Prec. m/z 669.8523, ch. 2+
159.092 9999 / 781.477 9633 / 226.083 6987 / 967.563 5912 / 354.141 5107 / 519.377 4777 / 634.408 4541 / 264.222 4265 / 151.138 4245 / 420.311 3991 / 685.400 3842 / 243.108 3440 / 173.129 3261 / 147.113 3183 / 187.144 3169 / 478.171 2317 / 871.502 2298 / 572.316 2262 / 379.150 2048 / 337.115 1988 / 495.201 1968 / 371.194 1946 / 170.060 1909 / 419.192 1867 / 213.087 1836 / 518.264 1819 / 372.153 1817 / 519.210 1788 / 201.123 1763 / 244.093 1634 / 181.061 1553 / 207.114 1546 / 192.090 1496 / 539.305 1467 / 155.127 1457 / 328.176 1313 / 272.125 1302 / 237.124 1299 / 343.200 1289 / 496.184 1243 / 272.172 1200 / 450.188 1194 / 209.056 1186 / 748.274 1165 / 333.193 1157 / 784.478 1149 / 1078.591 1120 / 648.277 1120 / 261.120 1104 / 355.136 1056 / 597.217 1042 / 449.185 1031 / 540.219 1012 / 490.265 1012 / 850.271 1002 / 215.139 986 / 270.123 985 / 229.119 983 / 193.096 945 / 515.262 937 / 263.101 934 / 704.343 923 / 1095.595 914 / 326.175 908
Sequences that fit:
#1 ENQWFDVGVIK(+4) (high, 99%)
Precursor mass error: -1.3 ppm | Explained intensity: 53% | Backbone bonds with an ion: 8 of 10 | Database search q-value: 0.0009 | Protein: Host cell factor 1 (HCFC1, P51610) | Residues: 1809-1819 | Residues the ladder does not order: E1-N2, G8-V9
Identified fragments: 159.092 (imm(W)) | 781.477 (y7) | 226.083 (b2-H2O) | 967.563 (y8) | 354.141 (b3-H2O) | 519.377 (y5) | 634.408 (y6) | 264.222 (y2) | 151.138 (y1) | 420.311 (y4) | 243.108 (int(NQ)) | 371.194 (int(DVGV)) | 419.192 (int(FDVG)) | 372.153 (b3) | 244.093 (b2) | 539.305 (y9-H2O^2+) | 272.125 (int(DVG)) | 1078.591 (y9-NH3) | 449.185 (int(WFD)) | 540.219 (b4-H2O) | 263.101 (int(FD))

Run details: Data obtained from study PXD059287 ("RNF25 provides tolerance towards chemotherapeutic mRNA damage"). organism=Homo sapiens. Conditions of this sample: strain: HAP1; material: cells; dose: 5 µM; time: 4 hours; extract: diGly (ubiquitin remnant) peptide enrichment. The sample was digested using trypsin. Peptides were fragmented with HCD and the spectra were recorded on Q Exactive Plus.